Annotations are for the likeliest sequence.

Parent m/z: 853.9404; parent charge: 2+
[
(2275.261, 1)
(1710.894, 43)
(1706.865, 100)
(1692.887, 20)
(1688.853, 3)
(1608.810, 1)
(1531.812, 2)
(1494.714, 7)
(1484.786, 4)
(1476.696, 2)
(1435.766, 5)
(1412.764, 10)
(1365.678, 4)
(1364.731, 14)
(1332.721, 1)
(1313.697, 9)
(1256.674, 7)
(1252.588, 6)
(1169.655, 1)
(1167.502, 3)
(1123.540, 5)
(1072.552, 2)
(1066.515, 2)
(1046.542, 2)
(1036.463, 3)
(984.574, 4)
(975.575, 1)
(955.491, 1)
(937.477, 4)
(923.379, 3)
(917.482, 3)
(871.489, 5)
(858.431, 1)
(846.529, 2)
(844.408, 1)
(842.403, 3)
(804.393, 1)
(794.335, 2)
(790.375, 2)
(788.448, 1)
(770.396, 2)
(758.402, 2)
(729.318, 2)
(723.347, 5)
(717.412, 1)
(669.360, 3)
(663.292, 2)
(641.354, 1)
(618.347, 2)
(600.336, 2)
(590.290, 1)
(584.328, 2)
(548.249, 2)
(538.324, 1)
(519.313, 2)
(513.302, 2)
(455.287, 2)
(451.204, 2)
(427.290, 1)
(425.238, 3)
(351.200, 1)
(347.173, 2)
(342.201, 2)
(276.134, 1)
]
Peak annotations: 342.201 (b(3)) | 351.200 (y(3)) | 427.290 (a(4)) | 455.287 (b(4)) | 584.328 (b(5)) | 641.354 (b(6)) | 723.347 (y(6)) | 770.396 (b(7)) | 804.393 (y(13)^2) | 937.477 (y(7)) | 1066.515 (y(8)) | 1123.540 (y(9)) | 1252.588 (y(10)) | 1365.678 (y(11)) | 1476.696 (y(12)-H2O) | 1494.714 (y(12)) | 1706.865 (precursor)
Top candidate: VLELEGEK[hydroxyisobutyryl]GEWGFK
ID confidence: 40%
Competing matches: -

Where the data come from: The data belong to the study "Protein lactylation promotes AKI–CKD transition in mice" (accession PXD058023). The sample material stems from Mus musculus. The sample: material: kidney. enzyme=trypsin. The instrument in this experiment was timsTOF Pro. The software merged each recognised isotope cluster into one peak at charge 1.